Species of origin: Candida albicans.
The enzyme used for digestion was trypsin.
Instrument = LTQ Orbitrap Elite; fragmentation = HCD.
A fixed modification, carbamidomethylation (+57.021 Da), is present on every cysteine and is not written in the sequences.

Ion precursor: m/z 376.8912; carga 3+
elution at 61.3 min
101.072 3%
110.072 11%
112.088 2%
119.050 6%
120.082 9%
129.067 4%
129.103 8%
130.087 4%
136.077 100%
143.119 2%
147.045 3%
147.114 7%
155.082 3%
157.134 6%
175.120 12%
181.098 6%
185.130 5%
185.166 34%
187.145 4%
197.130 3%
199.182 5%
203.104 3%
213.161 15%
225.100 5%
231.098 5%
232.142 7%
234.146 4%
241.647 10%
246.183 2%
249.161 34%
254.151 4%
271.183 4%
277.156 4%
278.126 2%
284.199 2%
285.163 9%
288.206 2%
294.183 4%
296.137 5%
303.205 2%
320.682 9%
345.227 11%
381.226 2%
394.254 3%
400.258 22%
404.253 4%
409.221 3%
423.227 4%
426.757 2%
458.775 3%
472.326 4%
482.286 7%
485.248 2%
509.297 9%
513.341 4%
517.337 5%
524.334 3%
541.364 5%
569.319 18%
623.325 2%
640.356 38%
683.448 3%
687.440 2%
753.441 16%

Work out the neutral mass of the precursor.
M = (m/z − 1.00728) × 3 = 1127.652 Da.

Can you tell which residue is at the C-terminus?
Residue: arginine (R).

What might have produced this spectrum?
* YIVLASHLGR (very high)

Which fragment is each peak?
imm. H = 110.07; imm. R-NH3 = 112.09; imm. Y = 136.08; int. LA-CO = 157.13; y(1) = 175.12; int. LA = 185.13; int. IV-CO = 185.17; int. IV = 213.16; int. SH = 225.10; y(2) = 232.14; y(4)^2+ = 241.65; a(2) = 249.16; b(2) = 277.16; int. ASH-H2O = 278.13; int. VLA = 284.20; y(5)^2+ = 285.16; int. ASH = 296.14; y(6)^2+ = 320.68; y(3) = 345.23; int. LASH = 409.22; y(8)^2+ = 426.76; y(4) = 482.29; y(5) = 569.32; y(6)-NH3 = 623.33; y(6) = 640.36; y(7) = 753.44

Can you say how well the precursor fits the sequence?
m/z calculated: 376.8890. Resulting error: +5.9 ppm.